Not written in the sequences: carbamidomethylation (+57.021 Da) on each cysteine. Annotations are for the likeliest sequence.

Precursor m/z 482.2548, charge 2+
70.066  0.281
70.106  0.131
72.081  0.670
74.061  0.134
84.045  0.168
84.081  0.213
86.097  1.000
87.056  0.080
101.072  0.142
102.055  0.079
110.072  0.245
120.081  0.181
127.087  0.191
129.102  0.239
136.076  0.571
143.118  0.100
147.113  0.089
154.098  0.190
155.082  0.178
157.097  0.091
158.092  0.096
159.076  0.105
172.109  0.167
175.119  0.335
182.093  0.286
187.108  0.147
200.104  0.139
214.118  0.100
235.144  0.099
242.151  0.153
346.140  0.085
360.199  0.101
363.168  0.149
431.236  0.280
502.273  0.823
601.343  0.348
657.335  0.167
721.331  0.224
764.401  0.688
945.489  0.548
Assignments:
* 175.119 = y1
* 360.199 = y3
* 431.236 = y4
* 502.273 = y5
* 601.343 = y6
* 764.401 = y7
* 200.104 = b2
* 363.168 = b3
* 158.092 = y1-17
* 182.093 = b2-18
* 346.140 = b3-17
* 657.335 = b7-18
* 101.072 = a1
* 172.109 = a2
* 214.118 = AAA internal
* 242.151 = VAA internal
* 72.081 = immonium V
* 84.045 = immonium Q-17
* 87.056 = immonium N
* 136.076 = immonium Y
Top hit: QAYVAAANR (prob. 99%)
Mods: none
Molecular formula: C41H66N14O13
Calculated monoisotopic mass: 962.4934 Da
Mass error: +1.7 ppm
Intensity explained: 55%
Bonds covered: 6 of 8
Measured neutral mass: 962.495 Da

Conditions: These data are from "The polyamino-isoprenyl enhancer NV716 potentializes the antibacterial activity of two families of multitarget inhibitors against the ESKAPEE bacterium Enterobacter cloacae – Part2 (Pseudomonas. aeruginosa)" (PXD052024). Taxon: Pseudomonas aeruginosa BWHPSA046. Sample conditions: strain: PAO1; material: total cell lysate; extract: streptavidin enrichment of desthiobiotin-clicked proteins. For digestion, trypsin was used. Mass spectrometer: Q Exactive Plus. Fragment m/z values are singly charged equivalents where a charge could be assigned, and as recorded otherwise.